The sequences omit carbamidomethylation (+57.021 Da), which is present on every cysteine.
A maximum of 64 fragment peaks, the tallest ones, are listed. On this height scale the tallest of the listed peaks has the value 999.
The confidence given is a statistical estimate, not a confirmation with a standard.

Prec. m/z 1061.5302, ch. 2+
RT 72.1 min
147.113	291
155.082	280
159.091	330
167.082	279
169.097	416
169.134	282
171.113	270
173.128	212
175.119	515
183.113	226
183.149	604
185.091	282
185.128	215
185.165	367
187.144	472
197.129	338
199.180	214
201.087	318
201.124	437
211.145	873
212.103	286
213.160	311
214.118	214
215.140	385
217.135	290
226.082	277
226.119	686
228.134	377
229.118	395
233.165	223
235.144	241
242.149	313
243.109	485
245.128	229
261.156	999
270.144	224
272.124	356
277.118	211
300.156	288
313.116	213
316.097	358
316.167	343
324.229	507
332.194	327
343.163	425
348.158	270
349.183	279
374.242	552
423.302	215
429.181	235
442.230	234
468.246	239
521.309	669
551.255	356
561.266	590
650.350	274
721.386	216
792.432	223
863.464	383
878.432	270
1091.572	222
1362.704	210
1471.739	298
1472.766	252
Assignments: 147.11 y1 | 261.16 y2 | 374.24 y3 | 521.31 y4 | 650.35 y5 | 721.39 y6 | 792.43 y7 | 863.46 y8 | 1091.57 y10 | 1362.70 y13 | 201.12 b2 | 183.11 b2-18 | 173.13 a2 | 214.12 int(AAA) | 242.15 int(AAV) | 272.12 int(EAA) | 300.16 int(GLE) | 343.16 int(EAAA) | 348.16 int(AEF)
Proposed sequence: LSNQM(+15.99)GLEAAVEAAAEFLNK (confident, 99%)
Molecular formula: C91H148N24O32S
Precursor error: +2.2 ppm
Share of listed intensity explained: 31%
Cleavages seen: 11 of 19
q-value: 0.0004
Neutral mass: 2121.046 Da

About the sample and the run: Proteins were proteolysed with trypsin. The peptide ions were fragmented by HCD.